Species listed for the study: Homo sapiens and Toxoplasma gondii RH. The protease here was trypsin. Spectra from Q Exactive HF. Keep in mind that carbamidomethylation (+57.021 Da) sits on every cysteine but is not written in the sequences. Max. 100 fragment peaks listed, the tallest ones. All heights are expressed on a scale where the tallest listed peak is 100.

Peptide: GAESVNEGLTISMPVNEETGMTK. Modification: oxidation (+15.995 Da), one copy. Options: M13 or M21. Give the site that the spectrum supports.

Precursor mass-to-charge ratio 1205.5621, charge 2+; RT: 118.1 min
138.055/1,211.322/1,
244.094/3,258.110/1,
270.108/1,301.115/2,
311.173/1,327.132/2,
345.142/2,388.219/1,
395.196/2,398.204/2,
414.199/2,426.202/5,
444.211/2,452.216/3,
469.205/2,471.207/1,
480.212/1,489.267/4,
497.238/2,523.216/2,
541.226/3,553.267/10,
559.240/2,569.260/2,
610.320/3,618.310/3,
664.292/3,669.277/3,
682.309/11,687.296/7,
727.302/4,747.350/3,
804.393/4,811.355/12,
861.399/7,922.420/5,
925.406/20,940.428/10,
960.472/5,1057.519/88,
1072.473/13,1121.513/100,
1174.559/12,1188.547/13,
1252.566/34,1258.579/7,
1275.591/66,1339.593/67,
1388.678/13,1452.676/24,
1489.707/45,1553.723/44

The modification is on M21: GAESVNEGLTISMPVNEETGM[+15.9949]TK. The signal assigned to y7 at 811.355, y8 at 925.406 and y10 at 1121.513 is compatible with M21 and not with M13.

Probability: 99%
Marked peaks: internal-NE 244.094; b3 258.110; internal-NEG 301.115; internal-PVN 311.173; b4-H2O 327.132; b4 345.142; y4-CH4SO 388.219; y3 395.196; internal-NEGL 414.199; b5-H2O 426.202; b5 444.211; y4 452.216; y5-CH4SO 489.267; b6-NH3 541.226; y5 553.267; internal-PVNEE 569.260; y6-CH4SO 618.310; y6-H2O 664.292; y6 682.309; b7 687.296; y7-CH4SO 747.350; y7 811.355; y8-CH4SO 861.399; y8 925.406; y9-CH4SO 960.472; y10-CH4SO 1057.519; y10 1121.513; y11 1252.566; y12-CH4SO 1275.591; y12 1339.593; y13-CH4SO 1388.678; y13 1452.676; y14 1553.723